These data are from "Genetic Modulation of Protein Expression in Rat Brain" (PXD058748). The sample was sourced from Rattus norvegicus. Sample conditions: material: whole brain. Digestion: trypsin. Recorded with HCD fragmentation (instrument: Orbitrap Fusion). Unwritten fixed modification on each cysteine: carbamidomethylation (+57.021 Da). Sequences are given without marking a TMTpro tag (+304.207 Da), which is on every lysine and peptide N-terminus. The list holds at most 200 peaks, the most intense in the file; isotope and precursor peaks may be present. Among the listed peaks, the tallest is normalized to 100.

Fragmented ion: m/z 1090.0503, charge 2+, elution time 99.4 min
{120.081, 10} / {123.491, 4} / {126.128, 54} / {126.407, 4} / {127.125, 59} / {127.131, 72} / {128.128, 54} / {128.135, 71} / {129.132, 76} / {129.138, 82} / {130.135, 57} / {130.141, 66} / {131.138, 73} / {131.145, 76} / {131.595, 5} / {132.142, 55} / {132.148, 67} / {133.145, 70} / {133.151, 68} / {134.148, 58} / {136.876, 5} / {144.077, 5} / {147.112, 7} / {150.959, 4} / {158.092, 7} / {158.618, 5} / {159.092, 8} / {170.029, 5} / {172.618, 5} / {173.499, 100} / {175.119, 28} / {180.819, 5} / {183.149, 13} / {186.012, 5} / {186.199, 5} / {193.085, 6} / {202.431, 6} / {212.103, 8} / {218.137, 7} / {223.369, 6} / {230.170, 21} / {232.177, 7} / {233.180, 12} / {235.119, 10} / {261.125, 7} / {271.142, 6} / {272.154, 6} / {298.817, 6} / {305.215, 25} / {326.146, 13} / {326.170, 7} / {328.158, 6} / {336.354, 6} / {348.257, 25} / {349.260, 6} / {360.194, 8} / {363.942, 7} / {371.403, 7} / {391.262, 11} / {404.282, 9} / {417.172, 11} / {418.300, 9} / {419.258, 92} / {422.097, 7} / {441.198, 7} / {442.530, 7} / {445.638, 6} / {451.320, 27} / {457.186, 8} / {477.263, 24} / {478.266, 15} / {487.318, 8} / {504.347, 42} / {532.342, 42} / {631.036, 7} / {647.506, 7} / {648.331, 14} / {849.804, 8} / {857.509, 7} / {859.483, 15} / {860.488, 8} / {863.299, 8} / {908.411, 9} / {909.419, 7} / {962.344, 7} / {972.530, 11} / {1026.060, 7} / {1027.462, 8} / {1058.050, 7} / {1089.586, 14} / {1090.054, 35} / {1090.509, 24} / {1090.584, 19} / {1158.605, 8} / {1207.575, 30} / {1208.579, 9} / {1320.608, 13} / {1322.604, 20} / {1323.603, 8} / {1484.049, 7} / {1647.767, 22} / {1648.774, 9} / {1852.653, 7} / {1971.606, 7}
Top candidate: NIPIDDWIMETISGDR
Estimated confidence: firm, 99%
Modified residues: only the fixed ones
Chemical formula: C89[13C]7H152N22[15N]2O31S
Calculated monoisotopic mass: 2178.0952 Da
Matched intensity: 70%
Bond coverage: 8 of 15
Protein: Netrin receptor DCC (Dcc, Q63155)
Position in protein: 989-1004
Residues whose order the peaks leave open: P3-D5, M9-E10, T11-D15
Fragment annotation:
175.119 y1
648.331 y6
908.411 y8
1207.575 y10
1322.604 y11
1647.767 y14
419.258 b1
532.342 b2
857.509 b5
972.530 b6
1158.605 b7
158.092 y1-NH3
417.172 y4-NH3
391.262 a1
504.347 a2
1090.054 precursor++
326.170 int. PID
441.198 int. PIDD
159.092 immonium W
305.215 whole tag
126.128 reporter ion
127.125 reporter ion
127.131 reporter ion
128.128 reporter ion
128.135 reporter ion
129.132 reporter ion
129.138 reporter ion
130.135 reporter ion
130.141 reporter ion
131.138 reporter ion
131.145 reporter ion
132.142 reporter ion
132.148 reporter ion
133.145 reporter ion
133.151 reporter ion
134.148 reporter ion
909.419 y8 13C
1208.579 y10 13C
1323.603 y11 13C
1648.774 y14 13C